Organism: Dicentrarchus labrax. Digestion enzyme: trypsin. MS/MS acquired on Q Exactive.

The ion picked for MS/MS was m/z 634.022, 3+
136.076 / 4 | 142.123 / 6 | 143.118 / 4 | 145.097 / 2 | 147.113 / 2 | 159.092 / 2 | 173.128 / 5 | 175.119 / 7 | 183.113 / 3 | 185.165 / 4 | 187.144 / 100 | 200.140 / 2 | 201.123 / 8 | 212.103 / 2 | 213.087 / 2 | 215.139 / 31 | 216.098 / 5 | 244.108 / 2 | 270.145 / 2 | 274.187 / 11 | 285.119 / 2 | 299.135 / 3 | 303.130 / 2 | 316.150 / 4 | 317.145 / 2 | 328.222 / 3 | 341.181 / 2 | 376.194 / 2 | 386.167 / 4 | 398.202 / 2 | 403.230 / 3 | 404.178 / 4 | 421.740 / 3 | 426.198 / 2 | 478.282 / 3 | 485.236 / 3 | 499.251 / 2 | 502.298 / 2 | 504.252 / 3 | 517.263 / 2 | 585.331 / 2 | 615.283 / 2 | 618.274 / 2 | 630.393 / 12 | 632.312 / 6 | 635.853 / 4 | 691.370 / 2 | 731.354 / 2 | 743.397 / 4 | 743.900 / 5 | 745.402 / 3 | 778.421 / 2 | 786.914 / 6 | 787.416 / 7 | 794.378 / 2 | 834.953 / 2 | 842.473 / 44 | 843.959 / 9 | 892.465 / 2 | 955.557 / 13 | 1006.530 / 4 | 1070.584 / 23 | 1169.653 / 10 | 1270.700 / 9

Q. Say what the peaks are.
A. y1 = 175.119, y2 = 274.187, y3 = 403.230, y4 = 502.298, y5 = 630.393, y7 = 842.473, y7(2+) = 421.740, y8 = 955.557, y8(2+) = 478.282, y9 = 1070.584, y10 = 1169.653, y10(2+) = 585.331, y11 = 1270.700, y11(2+) = 635.853, y13(2+) = 743.397, y14(2+) = 786.914, b2 = 215.139, b3 = 328.222, b13-17(2+) = 691.370, a2 = 187.144, internal-LS-28 = 173.128, internal-LS-18 = 183.113, internal-LS = 201.123, internal-PD = 213.087, internal-SQ = 216.098, internal-SSQ-18 = 285.119, internal-SQT-18 = 299.135, internal-SSQ = 303.130, internal-TVD = 316.150, internal-SQT = 317.145, internal-PDK = 341.181, internal-SSQT = 404.178, y13(2+)+i = 743.900, y14(2+)+i = 787.416

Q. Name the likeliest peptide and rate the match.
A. TILSSQTVDIPDKVEVR
Posterior probability: 90%

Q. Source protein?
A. Large ribosomal subunit protein uL6 (rpl9, A0A8C4IW25), residues 36 to 52.

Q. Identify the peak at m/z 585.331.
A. That's y10(2+) at m/z 585.331, in other words the last 10 residues (VDIPDKVEVR), charge 2+.